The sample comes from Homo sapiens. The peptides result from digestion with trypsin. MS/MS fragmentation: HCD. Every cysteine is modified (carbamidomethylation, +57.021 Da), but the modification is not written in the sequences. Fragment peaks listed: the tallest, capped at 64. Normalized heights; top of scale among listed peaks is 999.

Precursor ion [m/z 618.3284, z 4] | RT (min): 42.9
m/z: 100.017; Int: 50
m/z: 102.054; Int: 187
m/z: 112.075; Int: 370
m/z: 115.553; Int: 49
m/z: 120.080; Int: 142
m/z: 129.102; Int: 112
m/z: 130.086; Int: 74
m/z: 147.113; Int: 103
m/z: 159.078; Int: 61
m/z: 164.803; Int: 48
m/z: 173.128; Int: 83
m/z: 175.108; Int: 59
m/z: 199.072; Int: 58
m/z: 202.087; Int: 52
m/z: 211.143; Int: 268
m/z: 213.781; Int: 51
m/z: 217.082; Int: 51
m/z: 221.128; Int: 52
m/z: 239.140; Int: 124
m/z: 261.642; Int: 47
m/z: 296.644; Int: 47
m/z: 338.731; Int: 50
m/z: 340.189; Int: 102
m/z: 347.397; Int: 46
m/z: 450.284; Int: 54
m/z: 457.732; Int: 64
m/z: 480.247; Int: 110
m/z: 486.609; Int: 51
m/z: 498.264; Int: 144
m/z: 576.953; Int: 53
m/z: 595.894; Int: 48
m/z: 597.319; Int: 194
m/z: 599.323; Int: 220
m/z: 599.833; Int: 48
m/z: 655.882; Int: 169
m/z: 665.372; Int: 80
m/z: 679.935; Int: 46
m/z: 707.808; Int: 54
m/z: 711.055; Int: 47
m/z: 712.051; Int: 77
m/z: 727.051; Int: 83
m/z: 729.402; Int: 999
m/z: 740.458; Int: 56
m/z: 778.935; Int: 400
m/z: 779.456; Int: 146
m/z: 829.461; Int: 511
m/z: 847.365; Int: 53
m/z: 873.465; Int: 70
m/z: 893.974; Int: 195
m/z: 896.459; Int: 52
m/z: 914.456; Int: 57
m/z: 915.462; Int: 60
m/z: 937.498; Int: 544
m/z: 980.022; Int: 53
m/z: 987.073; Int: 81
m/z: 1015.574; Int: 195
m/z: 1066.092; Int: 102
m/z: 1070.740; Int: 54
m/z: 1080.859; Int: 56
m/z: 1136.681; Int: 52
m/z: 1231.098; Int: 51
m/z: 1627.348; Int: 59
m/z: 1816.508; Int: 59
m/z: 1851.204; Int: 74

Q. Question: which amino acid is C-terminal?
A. K (lysine).

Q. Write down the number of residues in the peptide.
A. The peptide is 21 residues long.

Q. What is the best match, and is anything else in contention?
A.
* [Acetyl]-PVTTGVSETVFLPREDHLFRK: firm, 99%

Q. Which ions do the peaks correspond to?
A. imm. E (102.054), a1 (112.075), imm. F (120.080), y1-H2O (129.102), y1-NH3 (130.086), y1 (147.113), int(TG) (159.078), int(SE-H2O) (199.072), a2 (211.143), int(SE) (217.082), b2-H2O (221.128), b2 (239.140), b3 (340.189), y3 (450.284), b5-H2O (480.247), y11+++ (486.609), b5 (498.264), b6 (597.319), y9++ (599.323), y10++ (655.882), y18+++ (711.055), y11++ (729.402), y12++ (778.935), y13++ (829.461), y14++ (893.974), b9 (914.456), b9 iso1 (915.462), y15++ (937.498)

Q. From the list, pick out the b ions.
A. b2, b3, b5, b6 and b9.

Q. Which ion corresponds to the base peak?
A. m/z 729.402 represents y11++, namely the last 11 residues (FLPREDHLFRK), charge 2+.